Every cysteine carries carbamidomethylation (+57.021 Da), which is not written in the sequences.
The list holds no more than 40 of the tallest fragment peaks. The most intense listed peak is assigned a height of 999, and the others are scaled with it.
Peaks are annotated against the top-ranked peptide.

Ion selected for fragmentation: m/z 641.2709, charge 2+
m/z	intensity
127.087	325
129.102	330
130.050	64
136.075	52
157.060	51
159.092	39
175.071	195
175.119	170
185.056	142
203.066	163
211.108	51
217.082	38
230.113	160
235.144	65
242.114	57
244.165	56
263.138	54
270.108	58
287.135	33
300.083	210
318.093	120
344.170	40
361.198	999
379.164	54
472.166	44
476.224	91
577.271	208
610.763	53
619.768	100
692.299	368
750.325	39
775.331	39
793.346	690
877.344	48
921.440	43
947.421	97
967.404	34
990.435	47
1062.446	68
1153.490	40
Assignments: 175.12 [y1 +R] | 361.20 [y2 +W] | 476.22 [y3 +D] | 577.27 [y4 +T] | 692.30 [y5 +D] | 793.35 [y6 +T] | 203.07 [b2 +DS] | 318.09 [b3 +D] | 344.17 [y2-NH3] | 775.33 [y6-H2O] | 947.42 [y7-NH3] | 1062.45 [y8-NH3] | 185.06 [b2-H2O] | 300.08 [b3-H2O] | 472.17 [b4-NH3] | 175.07 [a2] | 217.08 [internal-TD] | 287.14 [internal-DK[+43.0058]] | 159.09 [imm W]
Potential peptides: {"DSDK[+43.0058]TDTDWR": 0.95}
Monoisotopic mass: 1280.5269 Da
Matched intensity: 68%
Backbone bonds with an ion: 8 of 9
Protein: Eukaryotic translation initiation factor 4B (EIF4B, P23588)
Position in protein: 191-200
Taxon: Homo sapiens
Stretches of unproven order: D1-S2

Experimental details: Organism of origin: Homo sapiens. The sample: strain: LoVo. Cleavage enzyme: trypsin. Fragmentation type: HCD.